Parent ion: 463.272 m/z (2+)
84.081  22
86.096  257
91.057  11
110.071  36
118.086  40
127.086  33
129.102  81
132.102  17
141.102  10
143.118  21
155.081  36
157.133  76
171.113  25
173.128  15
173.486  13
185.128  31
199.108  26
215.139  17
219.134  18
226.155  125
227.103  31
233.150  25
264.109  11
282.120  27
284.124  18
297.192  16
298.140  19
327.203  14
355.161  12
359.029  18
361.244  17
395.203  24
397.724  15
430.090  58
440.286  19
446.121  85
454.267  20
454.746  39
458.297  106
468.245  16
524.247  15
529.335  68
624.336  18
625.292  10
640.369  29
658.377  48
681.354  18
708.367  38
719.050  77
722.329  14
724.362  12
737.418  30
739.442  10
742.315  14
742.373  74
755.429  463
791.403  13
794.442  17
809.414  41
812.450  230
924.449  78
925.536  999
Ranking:
  IGPEAPKTL (99%)
Elemental formula: C42H72N10O13; Share of listed intensity explained: 67%; Backbone bonds with an ion: 8 of 8; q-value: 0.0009; From protein: NF-kappa-B-activating protein (NKAP, Q8N5F7); Species: Homo sapiens
Peak identities: 132.102 y1 +L, 233.150 y2 +T, 361.244 y3 +K, 458.297 y4 +P, 529.335 y5 +A, 658.377 y6 +E, 755.429 y7 +P, 812.450 y8 +G, 171.113 b2 +IG, 468.245 b5 +PEA, 794.442 b8 +PKT, 397.724 b8++, 215.139 y2-H2O, 440.286 y4-H2O, 640.369 y6-H2O, 737.418 y7-H2O, 143.118 a2, 454.267 precursor-H2O++, 925.536 precursor, 284.124 int(GPE), 297.192 int(APK), 298.140 int(PEA), 327.203 int(PKT), 355.161 int(GPEA), 624.336 int(PEAPKT), 84.081 imm K-NH3, 86.096 imm L/I

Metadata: The sample was prepared from Homo sapiens. Sample conditions: run type: fraction series; strain: SK-N-MC expressing HLA-A*02:01; material: cells; health: Ewing sarcoma; treatment: untreated; extract: HLA class I peptides (bb7.2 immunoprecipitation); fraction: 5. Protease treatment was omitted before the peptides were measured. Instrument used: Orbitrap Fusion.